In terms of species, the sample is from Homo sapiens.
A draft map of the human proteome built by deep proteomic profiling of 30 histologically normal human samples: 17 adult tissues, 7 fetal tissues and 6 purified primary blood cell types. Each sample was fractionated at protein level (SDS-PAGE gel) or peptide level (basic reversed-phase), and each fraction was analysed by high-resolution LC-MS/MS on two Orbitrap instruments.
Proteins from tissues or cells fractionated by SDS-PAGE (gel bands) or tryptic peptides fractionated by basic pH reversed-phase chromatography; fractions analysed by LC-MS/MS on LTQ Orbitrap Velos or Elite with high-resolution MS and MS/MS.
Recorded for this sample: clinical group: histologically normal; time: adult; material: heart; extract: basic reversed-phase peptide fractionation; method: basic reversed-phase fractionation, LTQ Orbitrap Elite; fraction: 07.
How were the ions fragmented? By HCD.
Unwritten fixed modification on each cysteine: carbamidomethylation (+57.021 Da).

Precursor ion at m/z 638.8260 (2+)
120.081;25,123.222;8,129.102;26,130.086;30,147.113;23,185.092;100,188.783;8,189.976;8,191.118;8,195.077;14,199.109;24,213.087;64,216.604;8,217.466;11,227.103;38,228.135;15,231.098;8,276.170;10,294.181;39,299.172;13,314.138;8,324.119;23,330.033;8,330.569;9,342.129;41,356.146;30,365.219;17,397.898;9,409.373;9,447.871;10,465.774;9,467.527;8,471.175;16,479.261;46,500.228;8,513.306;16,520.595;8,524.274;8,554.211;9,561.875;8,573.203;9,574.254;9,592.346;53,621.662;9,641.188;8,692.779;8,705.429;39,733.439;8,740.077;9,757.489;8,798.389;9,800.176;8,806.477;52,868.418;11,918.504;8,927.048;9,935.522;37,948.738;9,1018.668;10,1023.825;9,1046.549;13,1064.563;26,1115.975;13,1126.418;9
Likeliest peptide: DPEETILNAFK, probability 99%
Chemical formula: C57H89N13O20
Precursor error: +2.2 ppm
Protein match: Myosin regulatory light chain 2, ventricular/cardiac muscle isoform (MYL2, P10916)
Taxon: Homo sapiens
Observed mass: 1275.637 Da
Identified fragments:
m/z 147.113: y1
m/z 294.181: y2
m/z 365.219: y3
m/z 479.261: y4
m/z 592.346: y5
m/z 705.429: y6
m/z 806.477: y7
m/z 935.522: y8
m/z 1064.563: y9
m/z 213.087: b2
m/z 342.129: b3
m/z 471.175: b4
m/z 798.389: b7
m/z 129.102: y1-18
m/z 130.086: y1-17
m/z 276.170: y2-18
m/z 1046.549: y9-18
m/z 524.274: y9-17(2+)
m/z 195.077: b2-18
m/z 324.119: b3-18
m/z 554.211: b5-18
m/z 185.092: a2
m/z 314.138: a3
m/z 199.109: internal PE-28
m/z 227.103: internal PE
m/z 228.135: internal LN
m/z 231.098: internal ET
m/z 299.172: internal LNA
m/z 356.146: internal PEE
m/z 120.081: immonium F